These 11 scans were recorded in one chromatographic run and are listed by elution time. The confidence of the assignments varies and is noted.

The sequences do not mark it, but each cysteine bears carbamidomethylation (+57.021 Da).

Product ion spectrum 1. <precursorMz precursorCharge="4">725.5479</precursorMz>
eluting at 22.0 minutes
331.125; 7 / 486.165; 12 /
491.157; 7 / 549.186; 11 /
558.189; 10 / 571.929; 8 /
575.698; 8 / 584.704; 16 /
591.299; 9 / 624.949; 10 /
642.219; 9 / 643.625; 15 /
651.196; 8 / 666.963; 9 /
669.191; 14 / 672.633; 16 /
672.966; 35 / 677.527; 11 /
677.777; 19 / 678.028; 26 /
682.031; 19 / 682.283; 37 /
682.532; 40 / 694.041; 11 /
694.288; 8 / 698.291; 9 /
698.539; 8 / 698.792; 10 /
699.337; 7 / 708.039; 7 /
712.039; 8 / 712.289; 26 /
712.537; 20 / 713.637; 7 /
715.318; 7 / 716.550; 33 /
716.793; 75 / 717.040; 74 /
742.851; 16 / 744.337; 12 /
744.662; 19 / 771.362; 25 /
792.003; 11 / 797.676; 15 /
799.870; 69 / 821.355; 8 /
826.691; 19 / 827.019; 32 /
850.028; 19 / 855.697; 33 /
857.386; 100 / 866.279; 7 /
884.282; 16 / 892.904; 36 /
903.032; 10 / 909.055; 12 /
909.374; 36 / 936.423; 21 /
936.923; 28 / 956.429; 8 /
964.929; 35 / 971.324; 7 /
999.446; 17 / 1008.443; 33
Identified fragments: y10^2 at 591.299, y12^2 +TN[Deamidated] at 699.337, y13^2 +S at 742.851, y14^2 +G at 771.362, y15^2 +G at 799.870, y16^2 +D at 857.386, y16^3 at 571.929, y17^2 +A at 892.904, y18^2 +S at 936.423, y19^2 +G at 964.929, y19^3 at 643.625, y20^2 +S at 1008.443, y20^3 at 672.633, y21^3 +Q at 715.318, y22^3 +S at 744.337, y23^3 +C at 797.676, y24^3 +S at 826.691, y25^3 +S at 855.697, y26^4 +C at 682.031, b6 at 669.191, b8 +SQ at 884.282, b9 +S at 971.324, y19-NH3^2 at 956.429, y20-H2O^2 at 999.446, b5-H2O at 491.157, b6-H2O at 651.196, b8-H2O at 866.279, internal-GSAD at 331.125, y20^3 isotope at 672.966, y26^4 isotope at 682.283, y26^4 2nd isotope at 682.532, y24^3 isotope at 827.019, y18^2 isotope at 936.923
Peptide matches:
1. SSCSSCSQSGSADGGSTN[Deamidated]GCNHERAPLK (0.90)
Modifications: deamidation on N18 | Explained intensity: 58% | Bond coverage: 16 of 27 | Precursor neutral mass: 2898.162 Da

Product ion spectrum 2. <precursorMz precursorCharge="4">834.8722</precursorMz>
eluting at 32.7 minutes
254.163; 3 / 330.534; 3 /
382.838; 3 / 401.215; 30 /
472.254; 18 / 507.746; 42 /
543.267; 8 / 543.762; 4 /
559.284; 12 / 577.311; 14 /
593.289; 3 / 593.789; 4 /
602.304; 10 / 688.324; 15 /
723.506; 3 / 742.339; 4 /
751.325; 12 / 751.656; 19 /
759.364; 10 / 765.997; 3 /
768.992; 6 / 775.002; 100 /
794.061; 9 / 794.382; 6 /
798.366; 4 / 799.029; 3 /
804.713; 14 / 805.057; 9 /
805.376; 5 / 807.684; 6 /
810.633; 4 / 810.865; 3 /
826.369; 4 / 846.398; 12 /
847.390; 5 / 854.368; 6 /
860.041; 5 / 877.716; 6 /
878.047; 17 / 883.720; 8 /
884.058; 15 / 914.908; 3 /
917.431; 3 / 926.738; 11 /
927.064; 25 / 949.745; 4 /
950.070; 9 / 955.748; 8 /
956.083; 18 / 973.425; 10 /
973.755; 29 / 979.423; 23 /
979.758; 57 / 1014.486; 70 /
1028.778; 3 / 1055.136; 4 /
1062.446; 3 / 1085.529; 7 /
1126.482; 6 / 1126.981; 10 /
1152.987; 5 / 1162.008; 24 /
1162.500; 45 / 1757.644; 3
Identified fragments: y3 +PER at 401.215, y4 +A at 472.254, y5 +S at 559.284, y6 +E at 688.324, y7 +A at 759.364, y8 +S at 846.398, y9 +A at 917.431, y10 +P at 1014.486, y10^2 at 507.746, y11 +A at 1085.529, y11^2 at 543.267, b2 +RP at 254.163, b21^2 at 1062.446, b22^2 +Q at 1126.482, b22^3 at 751.325, b23^2 +A at 1162.008, b23^3 at 775.002, b26^3 +PAS at 860.041, b27^3 +A at 883.720, b28^3 +E at 926.738, b29^3 +S at 955.748, b30^3 +A at 979.423, y7-NH3 at 742.339, b23-H2O^2 at 1152.987, b22^3 isotope at 751.656, b27^3 isotope at 884.058, b28^3 isotope at 927.064, b29^3 isotope at 956.083, b30^3 isotope at 979.758, b22^2 isotope at 1126.981, b23^2 isotope at 1162.500
Peptide matches:
1. RPDS[Phospho]PGQDASRHAAGEPAGGEQAPASAESAPER (0.60)
2. RPDSPGQDAS[Phospho]RHAAGEPAGGEQAPASAESAPER (0.05)
Precursor neutral mass: 3335.460 Da

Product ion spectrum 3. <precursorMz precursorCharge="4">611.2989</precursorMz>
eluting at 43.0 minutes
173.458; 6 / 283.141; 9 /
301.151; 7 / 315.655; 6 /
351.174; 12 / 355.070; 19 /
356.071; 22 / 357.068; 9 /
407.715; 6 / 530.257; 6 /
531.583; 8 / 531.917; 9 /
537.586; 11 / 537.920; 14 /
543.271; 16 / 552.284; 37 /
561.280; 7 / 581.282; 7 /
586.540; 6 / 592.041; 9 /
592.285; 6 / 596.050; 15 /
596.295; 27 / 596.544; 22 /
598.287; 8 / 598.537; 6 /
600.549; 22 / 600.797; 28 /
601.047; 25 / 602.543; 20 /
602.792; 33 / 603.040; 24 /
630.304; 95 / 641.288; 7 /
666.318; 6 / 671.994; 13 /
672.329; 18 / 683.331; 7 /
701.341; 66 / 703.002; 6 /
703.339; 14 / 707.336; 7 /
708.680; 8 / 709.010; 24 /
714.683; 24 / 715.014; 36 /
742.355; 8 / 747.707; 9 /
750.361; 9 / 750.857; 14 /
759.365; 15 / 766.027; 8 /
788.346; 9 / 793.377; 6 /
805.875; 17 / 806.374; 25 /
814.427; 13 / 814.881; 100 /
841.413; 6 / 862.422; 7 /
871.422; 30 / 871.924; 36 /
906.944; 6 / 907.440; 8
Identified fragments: y4 at 543.271, y5 +S at 630.304, y5^2 at 315.655, y6 +A at 701.341, y6^2 at 351.174, y7 +L at 814.427, y7^2 at 407.715, y14^3 at 552.284, y17^3 +TEE at 671.994, y18^3 +Q at 714.683, y19^3 +V at 747.707, b3 +[Carbamyl]-GTV at 301.151, b5 +QT at 530.257, b7 +EE at 788.346, b12^2 at 707.336, b13^2 +S at 750.857, b14^2 +Q at 814.881, b15^2 +L at 871.422, b15^3 at 581.282, b16^2 +A at 906.944, b20^3 at 766.027, y6-H2O at 683.331, b3-H2O at 283.141, b6-H2O at 641.288, b14-H2O^2 at 805.875, b14-NH3^2 at 806.374, b15-H2O^2 at 862.422, y17^3 isotope at 672.329, y18^3 isotope at 715.014, b15^2 isotope at 871.924, b16^2 isotope at 907.440
Peptide matches:
1. [Carbamyl]-GTVQTEEKPREDSQLASMQHK (0.80)
Precursor neutral mass: 2441.166 Da

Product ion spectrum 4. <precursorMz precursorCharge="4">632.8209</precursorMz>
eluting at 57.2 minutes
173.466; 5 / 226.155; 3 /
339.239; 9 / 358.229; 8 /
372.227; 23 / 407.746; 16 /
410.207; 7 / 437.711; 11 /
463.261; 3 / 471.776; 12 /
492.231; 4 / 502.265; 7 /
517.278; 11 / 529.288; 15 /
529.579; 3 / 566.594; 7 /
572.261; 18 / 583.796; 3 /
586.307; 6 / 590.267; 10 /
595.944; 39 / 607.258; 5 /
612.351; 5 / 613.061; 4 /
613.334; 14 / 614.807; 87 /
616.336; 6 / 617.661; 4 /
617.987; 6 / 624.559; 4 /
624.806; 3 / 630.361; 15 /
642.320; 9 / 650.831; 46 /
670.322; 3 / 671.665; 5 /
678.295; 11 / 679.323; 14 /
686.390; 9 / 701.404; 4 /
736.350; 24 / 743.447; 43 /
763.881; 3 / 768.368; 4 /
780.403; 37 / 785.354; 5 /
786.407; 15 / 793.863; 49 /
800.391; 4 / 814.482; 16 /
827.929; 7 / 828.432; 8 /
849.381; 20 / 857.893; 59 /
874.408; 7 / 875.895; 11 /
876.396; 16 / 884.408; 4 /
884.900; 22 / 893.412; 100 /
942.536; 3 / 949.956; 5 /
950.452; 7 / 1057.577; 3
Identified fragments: y4 at 492.231, y5 +D at 607.258, y6 +A at 678.295, y8 +PV at 874.408, y8^2 at 437.711, y11^2 +PEK at 614.807, y11^3 at 410.207, y12^2 +E at 679.323, y13^2 +N at 736.350, y14^2 +D at 793.863, y14^3 at 529.579, y15^2 +Q at 857.893, y15^3 at 572.261, y16^2 +A at 893.412, y16^3 at 595.944, y17^2 +I at 949.956, y20^3 +YQL at 768.368, b2 +KP at 226.155, b4 +YQ at 517.278, b5 +L at 630.361, b6 +I at 743.447, b6^2 at 372.227, b7 +A at 814.482, b7^2 at 407.746, b8 +Q at 942.536, b8^2 at 471.776, b9 +D at 1057.577, b9^2 at 529.288, b10^2 +N at 586.307, b11^2 +E at 650.831, b13^2 +PE at 763.881, b14^2 +K at 827.929, b16^3 +PV at 617.661, y12-H2O^2 at 670.322, y14-NH3^2 at 785.354, y15-NH3^2 at 849.381, y16-H2O^2 at 884.408, y16-NH3^2 at 884.900, b5-H2O at 612.351, b5-NH3 at 613.334, b8-NH3^2 at 463.261, b11-NH3^2 at 642.320, internal-PYQL at 502.265, internal-PYQLIA at 686.390, b14^2 isotope at 828.432, y17^2 isotope at 950.452
Peptide matches:
1. KPYQLIAQDNEPEKPVADS[Formyl]ETK (0.50)
2. KPYQLIAQDNEPEKPVADSET[Formyl]K (0.40)
Precursor neutral mass: 2527.254 Da

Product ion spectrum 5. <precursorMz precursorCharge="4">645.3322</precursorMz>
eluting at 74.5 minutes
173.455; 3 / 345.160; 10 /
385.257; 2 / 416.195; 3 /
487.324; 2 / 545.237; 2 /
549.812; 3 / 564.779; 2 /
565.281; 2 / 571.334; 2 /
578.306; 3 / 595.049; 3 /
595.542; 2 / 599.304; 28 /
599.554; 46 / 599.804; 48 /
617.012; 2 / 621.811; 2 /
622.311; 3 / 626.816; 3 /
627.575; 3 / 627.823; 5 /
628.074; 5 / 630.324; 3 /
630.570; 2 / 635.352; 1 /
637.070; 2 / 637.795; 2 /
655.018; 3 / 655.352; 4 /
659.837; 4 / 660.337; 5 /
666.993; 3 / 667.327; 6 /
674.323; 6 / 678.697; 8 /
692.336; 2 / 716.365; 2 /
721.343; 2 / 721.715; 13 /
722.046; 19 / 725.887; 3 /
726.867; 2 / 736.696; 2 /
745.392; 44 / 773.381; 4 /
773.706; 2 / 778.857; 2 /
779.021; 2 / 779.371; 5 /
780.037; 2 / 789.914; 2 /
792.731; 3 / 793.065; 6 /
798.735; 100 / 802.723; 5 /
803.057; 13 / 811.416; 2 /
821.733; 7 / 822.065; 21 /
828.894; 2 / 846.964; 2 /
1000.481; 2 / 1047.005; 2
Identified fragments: y4 at 487.324, y10^2 at 549.812, y13^2 +QSH at 725.887, y14^2 +Q at 789.914, y17^3 +DRL at 655.018, y18^3 +A at 678.697, y19^3 +E at 721.715, y20^3 +A at 745.392, y21^3 +C at 798.735, y21^4 at 599.304, y22^4 +L at 627.575, b3 +ALC at 345.160, b4 +A at 416.195, b5 +E at 545.237, b9 at 1000.481, b10^2 +Q at 564.779, b22^3 at 811.416, b10^2 isotope at 565.281, y21^4 isotope at 599.554, y21^4 2nd isotope at 599.804, y22^4 isotope at 627.823, y22^4 2nd isotope at 628.074, y17^3 isotope at 655.352, y19^3 isotope at 722.046
Peptide matches:
1. ALCAEADRLQQSHPLS[Formyl]ASQIQVK (0.20)
2. ALCAEADRLQQSHPLSAS[Formyl]QIQVK (0.15)
Precursor neutral mass: 2577.300 Da

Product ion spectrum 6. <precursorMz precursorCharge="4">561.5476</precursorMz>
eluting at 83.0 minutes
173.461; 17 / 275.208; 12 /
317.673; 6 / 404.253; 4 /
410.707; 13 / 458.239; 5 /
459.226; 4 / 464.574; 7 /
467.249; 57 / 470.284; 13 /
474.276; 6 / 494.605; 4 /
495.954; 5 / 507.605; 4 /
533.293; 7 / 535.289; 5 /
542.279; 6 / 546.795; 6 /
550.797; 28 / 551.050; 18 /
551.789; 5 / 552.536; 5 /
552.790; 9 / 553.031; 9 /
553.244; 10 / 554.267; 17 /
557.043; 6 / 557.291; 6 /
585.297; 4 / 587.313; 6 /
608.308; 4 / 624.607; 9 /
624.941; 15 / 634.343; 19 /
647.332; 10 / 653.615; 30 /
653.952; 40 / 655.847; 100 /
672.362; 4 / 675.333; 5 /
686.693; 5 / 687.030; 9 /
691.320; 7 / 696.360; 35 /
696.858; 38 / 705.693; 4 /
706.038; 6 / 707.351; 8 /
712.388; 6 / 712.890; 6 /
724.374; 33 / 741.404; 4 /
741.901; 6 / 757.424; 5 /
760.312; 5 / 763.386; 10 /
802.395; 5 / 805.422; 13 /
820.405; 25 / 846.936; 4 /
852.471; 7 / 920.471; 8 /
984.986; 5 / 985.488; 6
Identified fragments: y2 +KK at 275.208, y3 +E at 404.253, y4 +E at 533.293, y5 +T at 634.343, y5^2 at 317.673, y6 +E at 763.386, y7 +G at 820.405, y7^2 at 410.707, y8^2 +L at 467.249, y12^2 at 696.360, y12^3 at 464.574, b4 at 554.267, b6 +GI at 724.374, b7 +K at 852.471, b11^2 at 655.847, b12^2 +L at 712.388, b14^2 +GE at 805.422, b16^2 +TE at 920.471, b17^2 +E at 984.986, y7-H2O at 802.395, y8-H2O^2 at 458.239, b6-NH3 at 707.351, b11-NH3^2 at 647.332, b15-H2O^2 at 846.936, prec-H2O^4 at 557.043, prec-NH3^4 at 557.291, internal-PVFD at 459.226, y12^2 isotope at 696.858, b12^2 isotope at 712.890, b17^2 isotope at 985.488
Peptide matches:
1. [Carbamyl]-QRPEGIKPVFDLGETEEKK (0.85)
Modifications: carbamylation on the N-terminus | Explained intensity: 60% | Bond coverage: 10 of 18 | Precursor neutral mass: 2242.161 Da

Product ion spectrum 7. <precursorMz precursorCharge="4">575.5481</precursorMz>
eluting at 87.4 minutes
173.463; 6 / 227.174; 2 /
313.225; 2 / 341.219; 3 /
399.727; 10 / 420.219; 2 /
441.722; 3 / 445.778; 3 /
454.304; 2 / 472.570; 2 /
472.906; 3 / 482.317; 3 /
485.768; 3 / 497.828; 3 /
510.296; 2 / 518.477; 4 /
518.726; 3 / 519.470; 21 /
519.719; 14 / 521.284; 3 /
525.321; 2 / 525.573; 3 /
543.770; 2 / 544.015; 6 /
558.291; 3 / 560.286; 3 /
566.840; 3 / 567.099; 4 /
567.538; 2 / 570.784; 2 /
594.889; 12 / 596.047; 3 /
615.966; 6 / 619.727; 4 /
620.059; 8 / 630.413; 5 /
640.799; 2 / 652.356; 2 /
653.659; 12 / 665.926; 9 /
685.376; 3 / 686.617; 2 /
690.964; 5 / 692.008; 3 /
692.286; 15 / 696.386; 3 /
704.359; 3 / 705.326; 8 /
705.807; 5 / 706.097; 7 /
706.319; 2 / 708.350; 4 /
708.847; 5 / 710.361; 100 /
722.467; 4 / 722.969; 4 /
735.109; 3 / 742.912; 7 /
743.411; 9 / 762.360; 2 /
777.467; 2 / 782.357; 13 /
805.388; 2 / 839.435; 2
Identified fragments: -
Peptide matches: no peptide assigned
Precursor neutral mass: 2298.163 Da

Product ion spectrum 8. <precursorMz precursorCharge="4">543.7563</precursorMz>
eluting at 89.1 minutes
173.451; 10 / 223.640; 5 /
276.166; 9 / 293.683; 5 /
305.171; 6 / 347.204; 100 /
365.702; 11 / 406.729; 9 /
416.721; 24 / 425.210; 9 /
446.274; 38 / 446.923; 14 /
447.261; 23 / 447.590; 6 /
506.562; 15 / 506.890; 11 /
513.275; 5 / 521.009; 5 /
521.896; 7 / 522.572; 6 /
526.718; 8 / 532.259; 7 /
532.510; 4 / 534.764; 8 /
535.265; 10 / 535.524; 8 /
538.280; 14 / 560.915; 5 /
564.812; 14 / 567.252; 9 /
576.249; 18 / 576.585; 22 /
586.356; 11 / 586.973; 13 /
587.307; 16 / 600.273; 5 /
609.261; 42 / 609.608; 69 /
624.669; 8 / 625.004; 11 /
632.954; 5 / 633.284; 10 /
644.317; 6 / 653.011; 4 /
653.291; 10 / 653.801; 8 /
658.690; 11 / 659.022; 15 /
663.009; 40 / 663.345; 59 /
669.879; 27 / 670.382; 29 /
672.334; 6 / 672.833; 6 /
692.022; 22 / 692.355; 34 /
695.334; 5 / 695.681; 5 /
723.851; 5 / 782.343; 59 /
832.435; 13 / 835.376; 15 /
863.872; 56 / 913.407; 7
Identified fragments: y2 +TR at 276.166, y3 +A at 347.204, y4 +V at 446.274, y4^2 at 223.640, y5^2 +Y at 305.171, b12^2 at 653.291, b14^2 +T[Formyl]E at 782.343, b14^3 at 521.896, b15^2 +Y at 863.872, b15^3 at 576.249, b16^2 +V at 913.407, b17^3 +A at 632.954, y7-H2O^2 at 425.210, b15^3 isotope at 576.585, b17^3 isotope at 633.284
Peptide matches:
1. VADPDHDHTGFLT[Formyl]EYVATR (0.20)
2. VADPDHDHT[Formyl]GFLTEYVATR (0.10)
3. [Formyl]-VADPDHDHTGFLTEYVATR (0.05)
Precursor neutral mass: 2170.996 Da

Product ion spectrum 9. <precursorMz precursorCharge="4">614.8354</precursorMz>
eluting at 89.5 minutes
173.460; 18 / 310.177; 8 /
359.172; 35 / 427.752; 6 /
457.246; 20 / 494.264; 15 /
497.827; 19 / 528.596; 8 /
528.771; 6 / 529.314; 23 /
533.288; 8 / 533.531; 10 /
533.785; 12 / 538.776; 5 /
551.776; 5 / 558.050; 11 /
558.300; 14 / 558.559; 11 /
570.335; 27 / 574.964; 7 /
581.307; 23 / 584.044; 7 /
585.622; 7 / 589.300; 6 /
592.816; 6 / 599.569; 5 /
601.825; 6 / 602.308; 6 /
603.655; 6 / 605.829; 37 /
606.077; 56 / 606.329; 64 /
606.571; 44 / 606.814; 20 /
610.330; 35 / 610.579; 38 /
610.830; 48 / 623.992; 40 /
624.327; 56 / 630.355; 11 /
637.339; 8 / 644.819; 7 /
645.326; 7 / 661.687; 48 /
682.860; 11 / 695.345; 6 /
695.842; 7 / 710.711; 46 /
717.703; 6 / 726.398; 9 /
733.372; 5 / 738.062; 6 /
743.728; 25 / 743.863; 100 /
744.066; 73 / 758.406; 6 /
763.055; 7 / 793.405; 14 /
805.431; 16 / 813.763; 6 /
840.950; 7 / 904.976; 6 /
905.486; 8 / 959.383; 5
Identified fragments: y4 at 529.314, y5 +T at 630.355, y6 +Q at 758.406, y9^2 +SAA at 494.264, y10^2 +N[Deamidated] at 551.776, y11^2 +W at 644.819, y12^2 +T at 695.345, y14^2 +PV at 793.405, y15^3 +R at 581.307, y16^3 +Q at 623.992, y17^3 +L at 661.687, y18^3 +F at 710.711, y18^4 at 533.288, y19^3 +V at 743.728, y19^4 at 558.050, b3-NH3 at 310.177, b4-NH3 at 457.246, b5-NH3 at 570.335, b7-NH3^2 at 427.752, b12-H2O^2 at 726.398, b14-H2O^2 at 805.431, b15-H2O^2 at 840.950, b16-H2O^2 at 904.976, prec-H2O^4 at 610.330, prec-NH3^4 at 610.579, y19^4 isotope at 558.300, prec-NH3^4 isotope at 610.830, y16^3 isotope at 624.327, y11^2 isotope at 645.326, y12^2 isotope at 695.842
Peptide matches:
1. QVVFLQRPVTWN[Deamidated]SAAQTPERK (0.95)
Modifications: deamidation on N12 | Explained intensity: 48% | Bond coverage: 13 of 20 | Precursor neutral mass: 2455.312 Da

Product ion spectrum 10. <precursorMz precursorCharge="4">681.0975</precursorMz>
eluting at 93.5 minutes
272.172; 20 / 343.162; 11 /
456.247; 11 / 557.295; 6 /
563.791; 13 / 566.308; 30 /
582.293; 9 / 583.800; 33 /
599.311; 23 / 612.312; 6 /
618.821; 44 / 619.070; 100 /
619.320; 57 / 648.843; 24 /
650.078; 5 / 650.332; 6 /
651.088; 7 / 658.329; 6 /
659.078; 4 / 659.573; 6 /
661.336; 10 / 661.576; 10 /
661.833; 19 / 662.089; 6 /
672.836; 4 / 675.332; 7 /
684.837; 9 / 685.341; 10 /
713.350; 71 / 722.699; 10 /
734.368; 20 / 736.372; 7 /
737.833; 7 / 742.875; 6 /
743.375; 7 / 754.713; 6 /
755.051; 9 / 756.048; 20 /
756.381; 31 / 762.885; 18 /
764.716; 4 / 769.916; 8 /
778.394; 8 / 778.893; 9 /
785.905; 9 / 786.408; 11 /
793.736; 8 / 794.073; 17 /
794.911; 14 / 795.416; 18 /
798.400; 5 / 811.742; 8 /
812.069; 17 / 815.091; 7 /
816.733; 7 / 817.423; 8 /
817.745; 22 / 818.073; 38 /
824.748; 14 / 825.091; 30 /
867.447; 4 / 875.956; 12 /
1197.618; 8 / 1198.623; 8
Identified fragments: y10^2 at 583.800, y11^2 +A at 619.320, y12^2 +M at 684.837, y13^2 +G at 713.350, y14^2 +V at 762.885, y15^2 +A at 798.400, y18^3 +PAA at 612.312, y22^3 at 756.048, y23^3 +I at 793.736, y24^3 +A at 817.423, b3 +[Carbamyl]-DIA at 343.162, b4 +I at 456.247, b5 +T at 557.295, b11^2 at 563.791, b12 +A at 1197.618, b12^2 at 599.311, b13^2 +V at 648.843, b15^2 +GM at 742.875, b16^2 +A at 778.394, b15-NH3^2 at 734.368, y12^2 isotope at 685.341, b15^2 isotope at 743.375, y22^3 isotope at 756.381, b16^2 isotope at 778.893, y23^3 isotope at 794.073, b12 isotope at 1198.623
Peptide matches:
1. [Carbamyl]-DIAITSDKPAAAVGMAGSFTDAERRK (0.35)
Precursor neutral mass: 2720.361 Da

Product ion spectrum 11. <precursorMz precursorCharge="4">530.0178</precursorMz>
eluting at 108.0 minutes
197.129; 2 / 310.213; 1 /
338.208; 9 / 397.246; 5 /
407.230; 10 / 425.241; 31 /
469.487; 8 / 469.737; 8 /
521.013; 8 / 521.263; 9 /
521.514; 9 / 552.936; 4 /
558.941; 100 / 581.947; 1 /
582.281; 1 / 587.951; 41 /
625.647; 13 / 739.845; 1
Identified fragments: y12^2 at 739.845, y14^3 +PV at 558.941, y15^3 +S at 587.951, y16^3 +L at 625.647, y16^4 at 469.487, b3-H2O at 338.208, b4-H2O at 425.241, internal-PV at 197.129, internal-LSPV at 397.246, y16^4 isotope at 469.737
Peptide matches:
1. EILSPVDIIDRNN[Deamidated]HHNMV (0.20)
2. EILSPVDIIDRN[Deamidated]NHHNMV (0.20)
3. EILSPVDIIDRNNHHN[Deamidated]MV (0.20)
Precursor neutral mass: 2116.042 Da

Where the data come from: Species of origin: Mus musculus. Cross-linking mass spectrometry with the MS-cleavable cross-linker DSSO was used to map protein-protein interactions and complex architecture in synaptosome and microsome fractions from mouse hippocampus and cerebellum. Each preparation was fractionated by strong cation exchange and the later, higher-charged fractions were analysed by LC-MS. Synaptosomes/microsomes isolated by sucrose-gradient centrifugation, cross-linked with 1 mM DSSO, reduced, alkylated, Lys-C/trypsin digested, SCX fractionated; C18 reversed-phase LC on Orbitrap with CID-MS2-MS3-ETD-MS2 acquisition. Recorded for this sample: run type: fraction series; strain: C57BL/6; material: cerebellum; extract: synaptosome fraction; treatment: DSSO cross-linking; fraction: SCX fraction 17. Protease used: trypsin. Mass spectrometer: LTQ Orbitrap Elite. Fragmentation method: CID.